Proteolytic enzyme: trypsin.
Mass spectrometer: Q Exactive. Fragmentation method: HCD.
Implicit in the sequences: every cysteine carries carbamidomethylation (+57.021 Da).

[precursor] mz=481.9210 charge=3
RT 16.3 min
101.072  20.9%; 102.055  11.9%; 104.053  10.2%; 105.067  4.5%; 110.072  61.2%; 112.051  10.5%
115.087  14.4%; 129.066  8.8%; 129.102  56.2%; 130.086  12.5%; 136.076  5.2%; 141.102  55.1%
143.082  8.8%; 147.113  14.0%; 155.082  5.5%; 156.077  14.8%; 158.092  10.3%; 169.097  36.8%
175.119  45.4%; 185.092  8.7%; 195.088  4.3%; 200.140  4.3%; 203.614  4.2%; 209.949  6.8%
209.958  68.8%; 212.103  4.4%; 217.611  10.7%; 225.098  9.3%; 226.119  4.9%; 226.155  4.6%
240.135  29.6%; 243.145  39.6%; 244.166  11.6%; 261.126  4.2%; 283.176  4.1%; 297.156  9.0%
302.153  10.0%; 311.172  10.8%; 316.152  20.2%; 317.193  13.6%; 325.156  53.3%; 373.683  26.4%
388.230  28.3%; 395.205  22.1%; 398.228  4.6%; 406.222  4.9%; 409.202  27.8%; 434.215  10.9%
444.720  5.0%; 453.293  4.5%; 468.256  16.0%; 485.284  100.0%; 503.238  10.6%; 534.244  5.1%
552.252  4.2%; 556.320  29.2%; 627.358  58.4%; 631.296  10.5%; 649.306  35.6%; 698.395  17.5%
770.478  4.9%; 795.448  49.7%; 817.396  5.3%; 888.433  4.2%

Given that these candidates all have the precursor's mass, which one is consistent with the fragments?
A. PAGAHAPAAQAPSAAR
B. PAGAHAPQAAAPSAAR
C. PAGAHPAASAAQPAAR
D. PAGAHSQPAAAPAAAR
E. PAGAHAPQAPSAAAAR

Best fit: D
Matches among the b and y ions: 7 for A, 7 for B, 7 for C, 23 for D and 8 for E.

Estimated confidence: secure, 99%
Annotated peaks: 485.284: y5, 110.072: imm H, 627.358: y7, 141.102: a2, 325.156: b7²⁺, 795.448: y9, 175.119: y1, 243.145: y5²⁺, 169.097: b2, 649.306: b7, 240.135: internal PAA, 556.320: y6, 388.230: y4, 409.202: b9²⁺, 373.683: b8²⁺, 101.072: imm Q, 316.152: b7-H2O²⁺, 698.395: y8, 468.256: y5-NH3, 115.087: internal AA-CO, 317.193: y3, 434.215: b5, 311.172: internal PAAA, 217.611: b5²⁺, 503.238: b6-H2O, 631.296: b7-H2O, 158.092: y1-NH3, 225.098: internal HS, 297.156: b4, 129.066: internal AG, 143.082: internal AA, 817.396: b9, 444.720: b10²⁺, 406.222: a5, 226.119: b3, 398.228: y9²⁺, 888.433: b10, 261.126: b6²⁺